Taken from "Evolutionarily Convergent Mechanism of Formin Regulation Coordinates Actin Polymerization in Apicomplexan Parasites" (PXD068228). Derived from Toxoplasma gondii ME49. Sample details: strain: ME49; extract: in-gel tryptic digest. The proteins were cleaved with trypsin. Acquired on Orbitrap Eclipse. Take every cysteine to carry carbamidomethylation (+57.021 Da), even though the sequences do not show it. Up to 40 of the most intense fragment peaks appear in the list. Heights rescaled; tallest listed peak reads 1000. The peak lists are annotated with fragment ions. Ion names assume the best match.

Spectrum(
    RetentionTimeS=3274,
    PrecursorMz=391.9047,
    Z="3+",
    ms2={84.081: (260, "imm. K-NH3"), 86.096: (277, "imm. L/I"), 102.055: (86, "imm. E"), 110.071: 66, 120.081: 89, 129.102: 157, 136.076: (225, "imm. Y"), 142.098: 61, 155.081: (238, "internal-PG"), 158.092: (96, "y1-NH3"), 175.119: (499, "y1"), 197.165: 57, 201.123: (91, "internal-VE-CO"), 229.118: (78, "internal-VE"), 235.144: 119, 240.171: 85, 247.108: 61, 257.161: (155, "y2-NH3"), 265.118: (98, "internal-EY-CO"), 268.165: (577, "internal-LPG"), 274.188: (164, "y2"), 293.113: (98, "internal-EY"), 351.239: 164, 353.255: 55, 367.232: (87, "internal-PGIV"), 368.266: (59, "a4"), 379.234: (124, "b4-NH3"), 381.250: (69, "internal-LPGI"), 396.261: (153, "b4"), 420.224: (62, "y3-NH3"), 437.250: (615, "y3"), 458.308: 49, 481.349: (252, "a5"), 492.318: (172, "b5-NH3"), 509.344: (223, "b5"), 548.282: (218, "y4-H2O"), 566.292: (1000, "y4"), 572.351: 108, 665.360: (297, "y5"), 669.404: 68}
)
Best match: KLPGIVEYVR
Match probability: 0.99
Alternatives: nothing close
PTMs: none
Formula: C55H92N14O14
Calculated monoisotopic mass: 1172.6917 Da
Error: +0.4 ppm
Share of listed intensity explained: 85%
Bonds covered: 6 of 9
Measured neutral mass: 1172.692 Da